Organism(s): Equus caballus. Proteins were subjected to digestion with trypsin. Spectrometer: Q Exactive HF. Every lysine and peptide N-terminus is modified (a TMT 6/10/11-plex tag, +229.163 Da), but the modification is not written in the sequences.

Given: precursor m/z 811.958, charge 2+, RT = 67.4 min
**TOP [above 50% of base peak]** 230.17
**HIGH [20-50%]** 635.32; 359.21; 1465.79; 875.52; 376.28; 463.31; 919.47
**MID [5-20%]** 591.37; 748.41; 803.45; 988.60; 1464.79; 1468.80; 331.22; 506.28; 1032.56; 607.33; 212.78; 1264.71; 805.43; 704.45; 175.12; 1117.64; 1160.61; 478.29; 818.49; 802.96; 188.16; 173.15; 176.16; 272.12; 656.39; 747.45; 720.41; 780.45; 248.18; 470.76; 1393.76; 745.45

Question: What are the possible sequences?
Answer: EFEIGNLQSK
Confidence: 0.99

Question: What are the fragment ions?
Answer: 230.17 = tag ion | 635.32 = b3 | 359.21 = b1 | 875.52 = y6 | 376.28 = y1 | 463.31 = y2 | 919.47 = b6 | 591.37 = y3 | 748.41 = b4 | 803.45 = precursor-NH3++ | 988.60 = y7 | 331.22 = a1 | 506.28 = b2 | 1032.56 = b7 | 607.33 = a3 | 1264.71 = y9 | 805.43 = b5 | 704.45 = y4 | 1117.64 = y8 | 1160.61 = b8 | 478.29 = a2 | 818.49 = y5 | 802.96 = precursor-H2O++ | 720.41 = a4